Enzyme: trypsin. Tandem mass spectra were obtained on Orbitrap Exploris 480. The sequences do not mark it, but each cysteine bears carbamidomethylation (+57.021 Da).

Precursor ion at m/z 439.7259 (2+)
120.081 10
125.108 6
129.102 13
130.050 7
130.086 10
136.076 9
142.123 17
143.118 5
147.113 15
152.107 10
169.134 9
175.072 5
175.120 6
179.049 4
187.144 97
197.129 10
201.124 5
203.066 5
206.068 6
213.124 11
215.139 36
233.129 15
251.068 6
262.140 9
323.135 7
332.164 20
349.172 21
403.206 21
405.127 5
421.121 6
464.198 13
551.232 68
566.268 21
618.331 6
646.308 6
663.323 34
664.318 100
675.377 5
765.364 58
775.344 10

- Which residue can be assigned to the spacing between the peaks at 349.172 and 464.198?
  Peak-to-peak difference 115.026; matches aspartate (D), residue mass 115.027.

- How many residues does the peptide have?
  It has 8 residues.

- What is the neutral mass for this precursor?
  Multiplying (m/z − 1.00728) by 2 gives a neutral mass of 877.437 Da.

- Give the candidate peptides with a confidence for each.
  LTISDSDK
Estimated probability: 0.99

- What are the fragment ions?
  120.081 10 ?
125.108 6 ?
129.102 13 y1-H2O
130.050 7 ?
130.086 10 y1-NH3
136.076 9 ?
142.123 17 ?
143.118 5 ?
147.113 15 y1
152.107 10 ?
169.134 9 ?
175.072 5 SD-CO internal
175.120 6 ?
179.049 4 ?
187.144 97 a2
197.129 10 b2-H2O
201.124 5 IS internal
203.066 5 SD internal
206.068 6 ?
213.124 11 ?
215.139 36 b2
233.129 15 ?
251.068 6 ?
262.140 9 y2
323.135 7 ?
332.164 20 ?
349.172 21 y3
403.206 21 ?
405.127 5 SDSD internal
421.121 6 ?
464.198 13 y4
551.232 68 y5
566.268 21 ?
618.331 6 ?
646.308 6 y6-H2O
663.323 34 ?
664.318 100 y6
675.377 5 ?
765.364 58 y7
775.344 10 ?